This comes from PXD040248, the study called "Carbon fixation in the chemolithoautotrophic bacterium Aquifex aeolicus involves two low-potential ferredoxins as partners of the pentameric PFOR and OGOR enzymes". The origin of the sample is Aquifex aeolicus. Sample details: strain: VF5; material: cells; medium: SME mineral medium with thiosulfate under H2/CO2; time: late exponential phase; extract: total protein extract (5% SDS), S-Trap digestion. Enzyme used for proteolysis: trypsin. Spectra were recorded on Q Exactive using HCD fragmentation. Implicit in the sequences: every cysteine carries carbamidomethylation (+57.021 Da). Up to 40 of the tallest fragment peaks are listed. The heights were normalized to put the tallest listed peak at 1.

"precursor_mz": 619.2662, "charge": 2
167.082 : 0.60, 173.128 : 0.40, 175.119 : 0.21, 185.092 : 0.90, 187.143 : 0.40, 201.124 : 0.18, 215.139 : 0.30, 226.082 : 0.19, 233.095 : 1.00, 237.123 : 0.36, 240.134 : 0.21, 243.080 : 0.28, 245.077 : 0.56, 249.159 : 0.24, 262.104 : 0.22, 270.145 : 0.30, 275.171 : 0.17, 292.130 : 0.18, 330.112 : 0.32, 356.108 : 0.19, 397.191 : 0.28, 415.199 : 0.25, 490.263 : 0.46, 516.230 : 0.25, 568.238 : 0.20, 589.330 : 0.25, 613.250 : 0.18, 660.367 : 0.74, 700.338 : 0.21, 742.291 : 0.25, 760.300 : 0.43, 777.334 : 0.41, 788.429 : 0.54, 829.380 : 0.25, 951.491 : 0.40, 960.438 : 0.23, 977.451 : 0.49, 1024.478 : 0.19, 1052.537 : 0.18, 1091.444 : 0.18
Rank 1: EMSIKEEENE - 90%
Protein: Acetolactate synthase small subunit (ilvH, O67703)
Location: 183-192
Stretches of unproven order: E1-M2, S3-I4, K5-E8, N9-E10
What each peak is:
167.082 : 0.60 "unknown", 173.128 : 0.40 "unknown", 175.119 : 0.21 "unknown", 185.092 : 0.90 "unknown", 187.143 : 0.40 "unknown", 201.124 : 0.18 "unknown", 215.139 : 0.30 "unknown", 226.082 : 0.19 "unknown", 233.095 : 1.00 "a2", 237.123 : 0.36 "unknown", 240.134 : 0.21 "unknown", 243.080 : 0.28 "b2-18", 245.077 : 0.56 "y2-17", 249.159 : 0.24 "unknown", 262.104 : 0.22 "y2", 270.145 : 0.30 "unknown", 275.171 : 0.17 "unknown", 292.130 : 0.18 "unknown", 330.112 : 0.32 "b3-18", 356.108 : 0.19 "unknown", 397.191 : 0.28 "unknown", 415.199 : 0.25 "b7-18(2+)", 490.263 : 0.46 "unknown", 516.230 : 0.25 "internal-KEEE", 568.238 : 0.20 "unknown", 589.330 : 0.25 "unknown", 613.250 : 0.18 "unknown", 660.367 : 0.74 "unknown", 700.338 : 0.21 "b6-18", 742.291 : 0.25 "unknown", 760.300 : 0.43 "y6-17", 777.334 : 0.41 "y6", 788.429 : 0.54 "unknown", 829.380 : 0.25 "b7-18", 951.491 : 0.40 "unknown", 960.438 : 0.23 "unknown", 977.451 : 0.49 "y8", 1024.478 : 0.19 "unknown", 1052.537 : 0.18 "unknown", 1091.444 : 0.18 "y9-17"